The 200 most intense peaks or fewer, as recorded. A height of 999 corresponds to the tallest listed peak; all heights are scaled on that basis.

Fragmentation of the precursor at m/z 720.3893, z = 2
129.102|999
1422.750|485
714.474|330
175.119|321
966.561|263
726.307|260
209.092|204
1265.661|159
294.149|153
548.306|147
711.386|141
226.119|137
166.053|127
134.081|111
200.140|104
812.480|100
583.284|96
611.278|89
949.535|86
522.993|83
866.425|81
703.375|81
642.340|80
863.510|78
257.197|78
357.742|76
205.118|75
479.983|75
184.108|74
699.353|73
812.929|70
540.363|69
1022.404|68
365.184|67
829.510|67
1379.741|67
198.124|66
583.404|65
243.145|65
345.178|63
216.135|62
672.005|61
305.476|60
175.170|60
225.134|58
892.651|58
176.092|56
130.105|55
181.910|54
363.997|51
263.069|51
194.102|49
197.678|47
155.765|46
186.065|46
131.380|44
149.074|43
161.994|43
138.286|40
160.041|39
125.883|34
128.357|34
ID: SKEEHDAKIARR - 0.99
Modifications: none | Formula: C59H102N22O20 | Mass error: -0.0 ppm | Intensity explained: 34% | Cleavages seen: 6 of 11 | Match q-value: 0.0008 | Organism: Caenorhabditis elegans | Specificity: one end was not made by the enzyme | Stretches of unproven order: S1-K2, A7-R11
Peak assignments:
175.12: y1
714.47: y6
357.74: y6²⁺
829.51: y7
966.56: y8
548.31: y9²⁺
216.14: b2
345.18: b3
611.28: b5
726.31: b6
1265.66: b11
812.48: y7-NH3
949.54: y8-NH3
198.12: b2-H2O
583.28: a5
711.39: precursor-H2O²⁺

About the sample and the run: The biological source of the sample is Caenorhabditis elegans. Conditions of this sample: strain: syp-4::ha(ie29); gfp::cosa-1(meIs8); genotype: HA-tagged SYP-4, GFP-tagged COSA-1; material: meiotic nuclei from germline; time: young adult (48 hours after L1); medium: peptone-enriched nematode growth medium with E. coli OP50; treatment: bait: anti-HA antibody (SYP-4::HA); extract: anti-HA immunoprecipitation, in-gel digestion. The proteins were cleaved with chymotrypsin.